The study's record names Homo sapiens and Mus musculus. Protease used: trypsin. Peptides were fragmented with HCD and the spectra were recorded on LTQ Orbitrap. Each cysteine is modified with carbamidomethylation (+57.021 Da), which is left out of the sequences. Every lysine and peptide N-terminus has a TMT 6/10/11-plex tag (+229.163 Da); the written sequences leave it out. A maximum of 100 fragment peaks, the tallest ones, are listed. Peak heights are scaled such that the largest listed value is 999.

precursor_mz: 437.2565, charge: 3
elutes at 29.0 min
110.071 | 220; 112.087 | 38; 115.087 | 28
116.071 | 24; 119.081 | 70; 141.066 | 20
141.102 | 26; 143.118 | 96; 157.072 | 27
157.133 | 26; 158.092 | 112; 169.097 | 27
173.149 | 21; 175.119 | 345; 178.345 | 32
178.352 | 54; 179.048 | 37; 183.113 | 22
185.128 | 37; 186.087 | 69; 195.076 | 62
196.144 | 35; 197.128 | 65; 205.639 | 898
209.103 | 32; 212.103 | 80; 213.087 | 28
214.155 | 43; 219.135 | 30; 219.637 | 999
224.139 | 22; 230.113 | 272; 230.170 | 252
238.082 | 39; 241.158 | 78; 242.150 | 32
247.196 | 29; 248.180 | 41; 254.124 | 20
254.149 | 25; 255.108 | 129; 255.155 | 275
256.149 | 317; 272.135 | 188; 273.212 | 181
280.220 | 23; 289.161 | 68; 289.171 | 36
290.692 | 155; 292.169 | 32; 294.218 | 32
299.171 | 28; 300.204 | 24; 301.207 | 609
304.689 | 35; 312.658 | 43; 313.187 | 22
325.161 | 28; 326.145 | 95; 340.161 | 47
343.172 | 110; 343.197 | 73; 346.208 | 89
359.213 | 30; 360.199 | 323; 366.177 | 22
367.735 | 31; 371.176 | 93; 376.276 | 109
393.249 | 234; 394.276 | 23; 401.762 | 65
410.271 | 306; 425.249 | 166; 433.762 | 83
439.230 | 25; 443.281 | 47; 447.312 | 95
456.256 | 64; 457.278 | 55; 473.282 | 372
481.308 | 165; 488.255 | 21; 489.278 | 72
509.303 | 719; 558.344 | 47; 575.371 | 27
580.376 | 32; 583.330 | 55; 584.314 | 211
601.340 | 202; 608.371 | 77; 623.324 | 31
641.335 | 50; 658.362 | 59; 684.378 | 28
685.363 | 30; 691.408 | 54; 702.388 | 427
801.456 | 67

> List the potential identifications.
AHAVTQLANR
Chance of being right: 99%

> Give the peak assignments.
y1 (175.119) | y2 (289.161) | y3 (360.199) | y4 (473.282) | y5 (601.340) | y6 (702.388) | y7 (801.456) | b1 (301.207) | b2²⁺ (219.637) | b3 (509.303) | b3²⁺ (255.155) | b4 (608.371) | b4²⁺ (304.689) | y1-NH3 (158.092) | y2-NH3 (272.135) | y3-NH3 (343.172) | y4-NH3 (456.256) | y5-NH3 (584.314) | y6-H2O (684.378) | y6-NH3 (685.363) | b5-H2O (691.408) | b5-H2O²⁺ (346.208) | a1 (273.212) | a2 (410.271) | a3 (481.308) | a4 (580.376) | LA-CO internal (157.133) | LA internal (185.128) | AN internal (186.087) | HA internal (209.103) | TQ-H2O internal (212.103) | QL-CO internal (214.155) | TQ internal (230.113) | QL internal (242.150) | LAN internal (299.171) | QLA internal (313.187) | TQL internal (343.197) | imm. H (110.071) | imm. R-NH3 (112.087) | whole tag (230.170)